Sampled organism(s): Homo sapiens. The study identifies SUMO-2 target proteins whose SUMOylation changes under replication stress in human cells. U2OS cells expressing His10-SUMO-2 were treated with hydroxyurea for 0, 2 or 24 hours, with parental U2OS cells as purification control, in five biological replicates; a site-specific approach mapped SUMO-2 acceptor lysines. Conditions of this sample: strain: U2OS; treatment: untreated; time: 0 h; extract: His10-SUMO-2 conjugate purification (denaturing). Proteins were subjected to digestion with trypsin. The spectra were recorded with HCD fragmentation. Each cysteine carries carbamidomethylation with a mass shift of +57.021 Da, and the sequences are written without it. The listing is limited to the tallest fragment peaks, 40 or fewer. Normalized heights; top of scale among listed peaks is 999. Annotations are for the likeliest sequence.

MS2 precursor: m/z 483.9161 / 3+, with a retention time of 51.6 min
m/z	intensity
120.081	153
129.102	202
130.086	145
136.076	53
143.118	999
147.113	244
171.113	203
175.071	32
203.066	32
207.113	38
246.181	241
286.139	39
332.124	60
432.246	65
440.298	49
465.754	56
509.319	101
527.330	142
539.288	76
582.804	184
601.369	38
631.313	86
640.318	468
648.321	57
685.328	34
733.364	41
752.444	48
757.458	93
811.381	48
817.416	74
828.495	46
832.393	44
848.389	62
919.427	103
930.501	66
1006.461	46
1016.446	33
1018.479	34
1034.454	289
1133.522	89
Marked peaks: 120.081 imm(F) | 129.102 y1-H2O | 130.086 y1-NH3 | 143.118 a2 | 147.113 y1 | 171.113 b2 | 175.071 DS-CO internal | 203.066 DS internal | 246.181 y2 | 286.139 b3 | 432.246 y4 | 465.754 y8²⁺ | 539.288 y9²⁺ | 582.804 y10²⁺ | 631.313 y11-H2O²⁺ | 640.318 y11²⁺ | 817.416 y7 | 930.501 y8
Putative IDs:
  GLDSFLNRDGEVK | 99%
Modified residues: none
Calculated monoisotopic mass: 1448.7260 Da
Precursor error: +0.4 ppm
Backbone bonds with an ion: 8 of 12
Protein match: Serine/threonine-protein phosphatase 1 regulatory subunit 10 (PPP1R10, Q96QC0)
Protein positions: 14-26
Measured neutral mass: 1448.726 Da